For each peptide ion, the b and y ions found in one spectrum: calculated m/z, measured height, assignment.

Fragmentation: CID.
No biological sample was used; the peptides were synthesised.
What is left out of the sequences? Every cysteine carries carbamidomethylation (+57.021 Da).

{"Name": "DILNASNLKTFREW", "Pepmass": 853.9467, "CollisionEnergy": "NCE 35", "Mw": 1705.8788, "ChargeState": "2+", "Mz": [334.140,342.202,456.245,485.272,490.241,490.272,527.282,547.293,590.809,609.330,614.314,626.328,637.309,683.349,687.380,728.357,738.357,739.891,751.902,796.433,841.441,866.452,969.536,979.536,1070.584,1093.579,1180.611,1217.652,1251.648,1365.691,1373.754,1478.775,1502.796,1591.859], "rel_int": [1,5,10,1,16,16,14,4,8,3,5,15,39,34,16,9,100,64,75,81,11,35,5,42,26,22,42,6,18,19,2,4,1,1], "assignment": ["y2","b3","b4","b9^2","y3","y7^2","b5","y8^2","y9^2","b11^2","b6","y10^2","y4","y11^2","b12^2","b7","y5","y12^2","b13^2","y13^2","b8","y6","b9","y7","b10","y8","y9","b11","y10","y11","b12","y12","b13","y13"]}

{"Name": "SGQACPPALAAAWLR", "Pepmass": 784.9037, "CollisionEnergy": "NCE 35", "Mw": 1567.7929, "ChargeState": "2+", "Mz": [273.119,288.203,344.156,474.282,484.787,504.187,533.314,545.319,601.240,613.329,616.357,648.848,687.394,698.293,712.877,741.388,769.330,800.478,871.515,882.414,953.451,968.568,1024.488,1065.620,1095.525,1225.651,1281.604,1296.688,1394.688], "rel_int": [2,1,6,4,1,24,5,3,2,5,5,1,4,1,2,1,2,3,1,4,3,3,2,100,3,11,2,4,2], "assignment": ["b3","y2","b4","y3","y9^2","b5","y10^2","y4","b6","y11^2","y5","y12^2","y6","b7","y13^2","y14^2","b8","y7","y8","b9","b10","y9","b11","y10","b12","y11","b13","y12","b14"]}

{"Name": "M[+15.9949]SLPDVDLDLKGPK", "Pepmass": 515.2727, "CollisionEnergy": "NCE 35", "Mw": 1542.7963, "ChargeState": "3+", "Mz": [147.113,151.097,215.145,235.075,244.166,271.687,301.187,329.200,348.159,385.742,429.282,443.256,445.212,492.790,542.366,550.303,560.238,598.830,622.316,650.826,655.372,657.393,659.307,698.888,699.353,770.477,774.334,885.504,887.418,984.572,1002.445,1099.599,1115.529,1196.652], "rel_int": [1,1,1,5,1,2,3,1,8,14,1,4,1,16,3,4,2,100,1,1,19,5,2,12,12,2,2,1,1,1,1,1,1,1], "assignment": ["y1","y3^2","y4^2","b2","y2","y5^2","y3","y6^2","b3","y7^2","y4","y8^2","b4","y9^2","y5","y10^2","b5","y11^2","b11^2","b12^2","y12^2","y6","b6","y13^2","b13^2","y7","b7","y8","b8","y9","b9","y10","b10","y11"]}

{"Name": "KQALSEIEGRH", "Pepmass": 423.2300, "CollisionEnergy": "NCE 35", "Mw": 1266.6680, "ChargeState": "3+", "Mz": [129.084,156.077,185.103,221.145,249.625,257.161,264.661,306.167,312.178,328.198,329.182,369.199,370.688,385.724,414.204,441.282,450.245,470.746,478.756,498.242,506.265,528.314,556.807,570.294,611.326,657.357,740.369,770.441,827.401,899.483,940.485,956.505,1011.522], "rel_int": [8,11,5,1,9,2,1,40,3,2,2,62,5,3,15,12,3,3,1,100,14,6,32,35,18,62,2,13,2,2,1,1,1], "assignment": ["b2^2","y1","y3^2","b4^2","y4^2","b2","b5^2","y5^2","y2","b3","b6^2","y3","y6^2","b7^2","y7^2","b4","b8^2","y8^2","b9^2","y4","y9^2","b5","b10^2","y10^2","y5","b6","y6","b7","y7","b8","y8","b9","y9"]}

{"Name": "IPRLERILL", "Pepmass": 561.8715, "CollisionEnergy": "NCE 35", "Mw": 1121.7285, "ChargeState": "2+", "Mz": [211.144,240.668,245.186,305.190,322.211,358.270,367.245,383.240,439.782,456.803,480.329,496.324,505.329,514.371,609.372,643.414,756.498,765.473,878.557,912.599,991.641,1009.652], "rel_int": [1,1,2,1,1,1,2,17,10,10,1,33,100,7,7,2,9,1,1,1,1,1], "assignment": ["b2","b4^2","y2","b5^2","y5^2","y3","b3","b6^2","b7^2","y7^2","b4","b8^2","y8^2","y4","b5","y5","y6","b6","b7","y7","b8","y8"]}

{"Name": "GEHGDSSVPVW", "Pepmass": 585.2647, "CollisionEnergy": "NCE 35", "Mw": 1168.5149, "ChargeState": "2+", "Mz": [205.097,292.109,304.166,324.130,335.625,381.152,385.159,401.218,433.686,483.220,492.233,496.179,500.287,556.754,670.243,674.351,769.311,789.378,846.399,866.364,965.432,983.458], "rel_int": [13,1,3,1,1,1,1,88,5,10,1,1,2,1,1,1,100,1,1,3,46,1], "assignment": ["y1","b6^2","y2","b3","b7^2","b4","b8^2","y3","b9^2","b10^2","y9^2","b5","y4","y10^2","b7","y6","b8","y7","y8","b9","b10","y9"]}

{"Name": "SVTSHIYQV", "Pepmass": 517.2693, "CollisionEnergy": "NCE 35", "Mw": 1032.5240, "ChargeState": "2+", "Mz": [187.108,246.145,288.155,313.169,330.179,373.695,375.187,394.701,409.208,424.219,458.730,512.246,522.292,625.330,659.351,746.383,788.394,847.431,916.452,946.499], "rel_int": [7,11,1,2,1,1,1,4,7,3,100,1,1,10,1,2,33,20,34,1], "assignment": ["b2","y2","b3","b6^2","y5^2","y6^2","b4","b7^2","y3","y7^2","b8^2","b5","y4","b6","y5","y6","b7","y7","b8","y8"]}

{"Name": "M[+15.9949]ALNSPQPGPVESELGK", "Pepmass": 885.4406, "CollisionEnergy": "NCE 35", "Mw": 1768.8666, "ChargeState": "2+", "Mz": [317.218,332.164,446.207,446.261,458.243,533.239,533.293,570.798,619.325,630.292,662.336,662.841,719.862,758.350,776.404,811.923,855.403,858.457,912.424,915.478,1009.477,1012.531,1108.546,1140.589,1237.588,1237.642,1324.620,1324.674,1438.717,1453.663,1551.801,1566.747,1622.838,1623.768], "rel_int": [2,9,8,8,1,26,26,1,6,1,11,5,2,28,13,2,2,10,2,4,1,100,5,3,73,73,27,27,18,4,2,8,1,3], "assignment": ["y3","b3","b4","y4","y9^2","b5","y5","y11^2","y12^2","b6","y6","y13^2","y14^2","b7","y15^2","y16^2","b8","y8","b9","y9","b10","y10","b11","y11","b12","y12","b13","y13","y14","b14","y15","b15","y16","b16"]}

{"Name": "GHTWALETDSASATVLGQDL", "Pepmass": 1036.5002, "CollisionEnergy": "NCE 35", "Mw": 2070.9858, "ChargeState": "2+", "Mz": [296.135,375.187,432.209,482.215,545.293,553.252,585.265,628.781,644.361,664.299,666.336,745.409,764.357,795.378,816.446,820.899,849.410,896.426,903.478,913.439,970.953,974.515,1011.453,1061.547,1098.485,1169.522,1176.574,1256.554,1277.622,1327.591,1406.665,1428.639,1519.749,1527.707,1590.786,1640.792,1697.813,1776.865,1825.871,1877.913], "rel_int": [1,5,18,7,66,8,1,1,25,1,20,32,9,33,15,20,7,16,37,37,44,11,34,11,15,50,8,44,20,48,22,42,12,90,6,100,15,2,1,1], "assignment": ["b3","y3","y4","b4","y5","b5","b11^2","b12^2","y6","b13^2","b6","y7","b15^2","b7","y8","b16^2","b17^2","b8","y9","b18^2","b19^2","y10","b9","y11","b10","b11","y12","b12","y13","b13","y14","b14","y15","b15","y16","b16","b17","y17","b18","y18"]}

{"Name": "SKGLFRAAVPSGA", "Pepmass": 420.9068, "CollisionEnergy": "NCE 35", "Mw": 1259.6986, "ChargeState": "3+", "Mz": [147.076,193.624,216.134,234.108,267.158,273.156,331.161,345.208,364.706,416.245,430.230,438.240,465.780,494.782,501.267,514.306,523.293,533.308,557.822,572.304,586.333,689.409,728.405,760.446,831.484,875.473,930.552], "rel_int": [6,1,1,1,1,1,23,1,1,1,1,1,100,1,1,6,1,1,45,1,49,1,1,1,1,1,1], "assignment": ["y2","b4^2","b2","y3","b5^2","b3","y4","b6^2","y8^2","b8^2","y5","y9^2","b9^2","y10^2","y6","b10^2","y11^2","b5","b11^2","y7","b12^2","b6","y8","b7","b8","y9","b9"]}